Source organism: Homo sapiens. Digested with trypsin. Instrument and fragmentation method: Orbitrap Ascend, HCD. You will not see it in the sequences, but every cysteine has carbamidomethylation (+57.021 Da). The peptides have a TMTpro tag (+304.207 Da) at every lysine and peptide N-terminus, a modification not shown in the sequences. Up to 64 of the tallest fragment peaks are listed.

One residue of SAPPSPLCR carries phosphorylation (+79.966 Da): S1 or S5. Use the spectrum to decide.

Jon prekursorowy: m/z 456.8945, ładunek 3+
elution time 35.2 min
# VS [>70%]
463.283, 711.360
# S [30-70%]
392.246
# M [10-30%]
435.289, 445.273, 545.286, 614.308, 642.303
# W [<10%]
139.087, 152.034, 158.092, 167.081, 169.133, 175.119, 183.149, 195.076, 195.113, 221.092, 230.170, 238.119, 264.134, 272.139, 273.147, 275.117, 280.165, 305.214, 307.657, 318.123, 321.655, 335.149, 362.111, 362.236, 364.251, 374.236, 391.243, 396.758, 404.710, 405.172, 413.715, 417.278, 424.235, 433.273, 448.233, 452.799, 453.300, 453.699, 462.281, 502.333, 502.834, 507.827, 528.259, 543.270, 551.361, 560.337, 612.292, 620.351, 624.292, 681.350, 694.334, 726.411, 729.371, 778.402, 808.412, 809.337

Looking at b_1 at 392.246, y_7^2 at 453.699 and b_2 at 463.283, the match is with S5, not with S1. The modification is on S5: SAPPS(ph)PLCR.

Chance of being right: 99%
Peaks accounted for: 175.12 y_1, 335.15 y_2, 448.23 y_3, 545.29 y_4, 273.15 y_4^2, 809.34 y_6, 405.17 y_6^2, 453.70 y_7^2, 392.25 b_1, 463.28 b_2, 560.34 b_3, 158.09 y_1-NH3, 318.12 y_2-NH3, 528.26 y_4-NH3, 614.31 y_5-H3PO4, 307.66 y_5-H3PO4^2, 711.36 y_6-H3PO4, 808.41 y_7-H3PO4, 404.71 y_7-H3PO4^2, 445.27 b_2-H2O, 726.41 b_5-H3PO4, 364.25 a_1, 435.29 a_2, 424.24 precursor-H3PO4^3, 195.11 int(PP), 362.11 int(PPS(ph)), 305.21 intact tag